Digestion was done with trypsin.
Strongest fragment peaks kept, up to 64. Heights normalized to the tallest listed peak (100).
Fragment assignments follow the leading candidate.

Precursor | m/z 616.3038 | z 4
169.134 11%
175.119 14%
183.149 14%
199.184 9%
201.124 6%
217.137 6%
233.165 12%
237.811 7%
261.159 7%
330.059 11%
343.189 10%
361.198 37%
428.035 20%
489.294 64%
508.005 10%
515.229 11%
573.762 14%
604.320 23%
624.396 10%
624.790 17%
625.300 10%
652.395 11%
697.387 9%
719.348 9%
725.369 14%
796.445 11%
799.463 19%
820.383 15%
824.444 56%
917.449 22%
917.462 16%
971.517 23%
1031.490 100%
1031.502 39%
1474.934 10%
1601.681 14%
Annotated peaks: y3+ +WRK 489.294; y4+ +D 604.320; y5+ +D 719.348; y6+ +T 820.383; y7+ +P 917.449; y9+ +GG 1031.490; y10++ +D 573.762; b4+ 515.229; b6+ +PL 725.369; b7+ +V 824.444; b8+ +F 971.517; a7+ 796.445; internal FL-CO 233.165; internal FL 261.159; internal WR 343.189
Best hit: GDWRPLVFLMTDGGPTDDWRK
Estimated probability: 99%
Molecular formula: C111H164N30O32S
Theoretical neutral mass: 2461.1849 Da
Precursor mass error: +0.5 ppm
Matched intensity: 57%
Backbone bonds with an ion: 11 of 20